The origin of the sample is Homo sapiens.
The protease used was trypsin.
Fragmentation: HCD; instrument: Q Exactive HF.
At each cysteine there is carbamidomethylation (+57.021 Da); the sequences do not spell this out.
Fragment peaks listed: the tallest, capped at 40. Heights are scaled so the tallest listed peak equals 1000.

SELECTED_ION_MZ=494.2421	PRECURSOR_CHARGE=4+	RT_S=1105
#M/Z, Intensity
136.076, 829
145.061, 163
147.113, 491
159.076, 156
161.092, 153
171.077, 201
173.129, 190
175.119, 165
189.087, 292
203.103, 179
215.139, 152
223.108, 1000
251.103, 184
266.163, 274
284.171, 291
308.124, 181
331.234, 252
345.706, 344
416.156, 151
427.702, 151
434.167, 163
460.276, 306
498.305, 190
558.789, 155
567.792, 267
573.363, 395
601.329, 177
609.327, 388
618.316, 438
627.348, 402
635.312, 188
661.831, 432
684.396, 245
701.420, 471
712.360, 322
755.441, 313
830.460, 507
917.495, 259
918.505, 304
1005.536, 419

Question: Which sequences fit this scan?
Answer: GSSYGVTSTESYKETLHK
Certainty: 0.99
Other contenders: none found

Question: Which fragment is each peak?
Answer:
223.108	SY-CO internal
136.076	imm Y
147.113	y1
618.316	y10++
661.831	y11++
1005.536	y8
627.348	y5
712.360	y12++
755.441	y6
918.505	y7
189.087	TS internal
284.171	y2
266.163	y2-H2O
567.792	y9++
171.077	TS-H2O internal
498.305	y4
251.103	SY internal
308.124	SYG internal
145.061	b2
434.167	b5-H2O
558.789	y9-H2O++
161.092	TS-CO internal
215.139	TL internal